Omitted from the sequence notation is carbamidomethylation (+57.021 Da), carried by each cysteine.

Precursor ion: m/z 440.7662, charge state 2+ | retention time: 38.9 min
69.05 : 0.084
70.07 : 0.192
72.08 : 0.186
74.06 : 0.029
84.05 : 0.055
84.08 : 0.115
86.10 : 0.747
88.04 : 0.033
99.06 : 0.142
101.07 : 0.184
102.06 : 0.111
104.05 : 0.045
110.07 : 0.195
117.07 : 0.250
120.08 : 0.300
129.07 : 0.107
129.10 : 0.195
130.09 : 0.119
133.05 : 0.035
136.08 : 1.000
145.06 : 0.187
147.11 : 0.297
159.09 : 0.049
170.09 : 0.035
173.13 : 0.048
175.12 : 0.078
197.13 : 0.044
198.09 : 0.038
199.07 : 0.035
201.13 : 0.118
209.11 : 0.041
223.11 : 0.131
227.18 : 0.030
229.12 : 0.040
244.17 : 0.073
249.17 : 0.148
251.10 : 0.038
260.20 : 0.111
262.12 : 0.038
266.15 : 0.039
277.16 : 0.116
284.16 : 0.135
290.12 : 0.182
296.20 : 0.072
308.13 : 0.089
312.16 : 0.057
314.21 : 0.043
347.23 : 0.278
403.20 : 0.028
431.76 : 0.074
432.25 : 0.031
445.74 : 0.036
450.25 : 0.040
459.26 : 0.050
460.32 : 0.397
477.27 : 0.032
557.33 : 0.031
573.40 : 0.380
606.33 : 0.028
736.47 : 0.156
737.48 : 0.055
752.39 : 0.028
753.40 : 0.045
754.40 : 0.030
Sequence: GSYLISIK [near certain]
Mods: none
Elemental formula: C41H69N9O12
Theoretical neutral mass: 879.5066 Da
Error: +12.8 ppm
Matched intensity: 64%
Bonds covered: 6 of 7
Protein match: Filamin-A (FLNA, P21333)
Taxon: Homo sapiens
Precursor neutral mass: 879.518 Da
Order not shown by the fragments: G1-S2
Interpreted peaks:
m/z 84.08: immonium K-NH3
m/z 86.10: immonium L/I
m/z 117.07: a2+
m/z 129.10: y1-H2O+
m/z 130.09: y1-NH3+
m/z 136.08: immonium Y
m/z 145.06: b2+
m/z 147.11: y1+
m/z 173.13: internal-IS-CO
m/z 201.13: internal-IS
m/z 223.11: internal-SY-CO
m/z 227.18: internal-LI
m/z 251.10: internal-SY
m/z 260.20: y2+
m/z 277.16: internal-YL
m/z 290.12: b3-H2O+
m/z 296.20: internal-LIS-H2O
m/z 308.13: b3+
m/z 314.21: internal-LIS
m/z 347.23: y3+
m/z 403.20: b4-H2O+
m/z 431.76: precursor-H2O++
m/z 432.25: precursor-NH3++
m/z 460.32: y4+
m/z 573.40: y5+
m/z 736.47: y6+

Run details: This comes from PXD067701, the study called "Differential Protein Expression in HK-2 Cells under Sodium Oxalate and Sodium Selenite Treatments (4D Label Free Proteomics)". The sample under study is from Homo sapiens. Conditions of this sample: strain: HK-2; material: cells. Proteolysis was carried out with trypsin. Setup: Q Exactive, HCD.